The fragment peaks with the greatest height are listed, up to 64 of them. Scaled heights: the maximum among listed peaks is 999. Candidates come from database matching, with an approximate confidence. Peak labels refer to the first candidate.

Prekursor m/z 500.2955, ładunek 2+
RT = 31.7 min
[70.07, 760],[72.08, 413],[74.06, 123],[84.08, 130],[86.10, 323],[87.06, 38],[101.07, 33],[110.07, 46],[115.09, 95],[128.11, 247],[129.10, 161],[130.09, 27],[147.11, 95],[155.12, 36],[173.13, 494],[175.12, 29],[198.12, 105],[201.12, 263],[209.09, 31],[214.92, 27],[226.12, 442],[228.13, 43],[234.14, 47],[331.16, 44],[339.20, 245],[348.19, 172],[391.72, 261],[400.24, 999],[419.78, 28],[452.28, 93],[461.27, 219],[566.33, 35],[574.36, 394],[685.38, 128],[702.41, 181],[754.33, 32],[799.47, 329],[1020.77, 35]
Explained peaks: 147.11 = y1 +K, 234.14 = y2 +S, 348.19 = y3 +N, 461.27 = y4 +I, 574.36 = y5 +I, 702.41 = y6 +Q, 799.47 = y7 +P, 400.24 = y7++, 201.12 = b2 +VT, 129.10 = y1-H2O, 130.09 = y1-NH3, 331.16 = y3-NH3, 685.38 = y6-NH3, 391.72 = y7-NH3++, 173.13 = a2, 198.12 = internal PQ-CO, 226.12 = internal PQ, 228.13 = internal IN, 339.20 = internal PQI, 452.28 = internal PQII, 70.07 = imm. P, 72.08 = imm. V, 74.06 = imm. T, 84.08 = imm. K-NH3, 86.10 = imm. L/I, 87.06 = imm. N, 101.07 = imm. Q
Call: VTPQIINSK (confident, 99%)
PTMs: none
Molecular formula: C44H78N12O14
Theoretical neutral mass: 998.5760 Da
Error: +0.4 ppm
Share of listed intensity explained: 91%
Backbone bonds with an ion: 7 of 8
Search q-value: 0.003
Neutral mass: 998.576 Da
Specificity: one end was not made by the enzyme
Residues whose order the peaks leave open: V1-T2

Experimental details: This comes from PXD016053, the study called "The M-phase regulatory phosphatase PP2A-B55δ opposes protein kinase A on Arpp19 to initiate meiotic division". Sample origin: Xenopus laevis. The study asks which phosphatase dephosphorylates Arpp19 at serine 109 to release Xenopus oocytes from prophase arrest in response to progesterone, and identifies PP2A-B55δ. Proteomic analysis by LC-MS/MS was used in support of this work. Digestion of the proteins employed trypsin. Acquisition was done on Q Exactive Plus.